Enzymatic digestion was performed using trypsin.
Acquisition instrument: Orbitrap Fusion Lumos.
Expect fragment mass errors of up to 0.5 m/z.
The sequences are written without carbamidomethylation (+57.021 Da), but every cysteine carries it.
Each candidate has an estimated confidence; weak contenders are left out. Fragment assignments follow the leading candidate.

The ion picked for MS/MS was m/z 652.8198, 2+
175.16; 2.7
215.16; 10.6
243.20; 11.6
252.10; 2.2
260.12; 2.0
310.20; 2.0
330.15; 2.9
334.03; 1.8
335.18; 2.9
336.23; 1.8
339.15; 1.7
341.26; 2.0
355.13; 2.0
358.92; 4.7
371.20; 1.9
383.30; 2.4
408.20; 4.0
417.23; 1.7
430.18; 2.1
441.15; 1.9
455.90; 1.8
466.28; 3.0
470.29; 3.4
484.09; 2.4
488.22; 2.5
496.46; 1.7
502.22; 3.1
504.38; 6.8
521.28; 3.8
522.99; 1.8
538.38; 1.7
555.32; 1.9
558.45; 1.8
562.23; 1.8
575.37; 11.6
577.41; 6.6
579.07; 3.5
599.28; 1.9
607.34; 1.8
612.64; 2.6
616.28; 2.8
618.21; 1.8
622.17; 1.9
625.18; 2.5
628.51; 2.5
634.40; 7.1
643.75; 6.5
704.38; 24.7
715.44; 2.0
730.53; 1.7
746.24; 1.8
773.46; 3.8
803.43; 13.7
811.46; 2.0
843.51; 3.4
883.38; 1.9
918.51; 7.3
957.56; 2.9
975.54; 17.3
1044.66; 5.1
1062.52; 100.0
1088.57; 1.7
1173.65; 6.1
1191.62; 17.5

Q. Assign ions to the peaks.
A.
- 175.16: y1 +R
- 504.38: y4 +SIE
- 575.37: y5 +A
- 704.38: y6 +E
- 803.43: y7 +V
- 918.51: y8 +D
- 975.54: y9 +G
- 488.22: y9^2
- 1062.52: y10 +S
- 1191.62: y11 +E
- 243.20: b2 +IE
- 330.15: b3 +S
- 502.22: b5 +GD
- 957.56: y9-H2O
- 1044.66: y10-H2O
- 1173.65: y11-H2O
- 215.16: a2
- 773.46: a8

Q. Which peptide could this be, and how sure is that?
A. IESGDVEASIER
P(correct): 99%